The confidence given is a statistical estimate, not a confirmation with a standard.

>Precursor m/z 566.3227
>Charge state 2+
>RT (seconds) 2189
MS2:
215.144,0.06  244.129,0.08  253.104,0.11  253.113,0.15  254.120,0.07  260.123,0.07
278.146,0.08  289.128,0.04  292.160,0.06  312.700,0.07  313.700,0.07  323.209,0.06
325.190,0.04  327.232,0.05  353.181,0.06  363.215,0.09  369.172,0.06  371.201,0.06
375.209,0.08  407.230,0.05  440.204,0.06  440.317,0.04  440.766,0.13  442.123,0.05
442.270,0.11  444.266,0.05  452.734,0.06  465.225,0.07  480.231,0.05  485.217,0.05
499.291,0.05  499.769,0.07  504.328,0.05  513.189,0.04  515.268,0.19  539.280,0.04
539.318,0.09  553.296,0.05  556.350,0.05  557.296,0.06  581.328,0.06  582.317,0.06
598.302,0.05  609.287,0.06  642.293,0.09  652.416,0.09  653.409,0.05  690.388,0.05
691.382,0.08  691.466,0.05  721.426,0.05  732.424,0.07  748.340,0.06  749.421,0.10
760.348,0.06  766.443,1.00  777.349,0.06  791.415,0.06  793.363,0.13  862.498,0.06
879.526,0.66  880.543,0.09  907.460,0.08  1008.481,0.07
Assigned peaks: 325.190 is internal-PIN, 375.209 is b7-NH3++, 442.270 is b4, 539.318 is b5, 652.416 is b6, 690.388 is y6, 749.421 is b7-NH3, 766.443 is b7, 862.498 is b8-NH3, 879.526 is b8
Best match: VKVDPINIYA
Estimated probability: 0.98
Mods: none
Elemental formula: C53H86N12O15
Calculated mass: 1130.6336 Da
Error: -2.4 ppm
Bonds covered: 5 of 9
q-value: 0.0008
Protein's organism: Caulobacter vibrioides
Precursor neutral mass: 1130.631 Da
Specificity: one end was not made by the enzyme
Residues the ladder does not order: V1-D4, Y9-A10

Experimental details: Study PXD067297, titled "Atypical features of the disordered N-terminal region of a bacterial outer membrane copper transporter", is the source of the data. The biological source of the sample is Caulobacter vibrioides NA1000. The digestion used trypsin. Analysis was carried out on timsTOF Pro.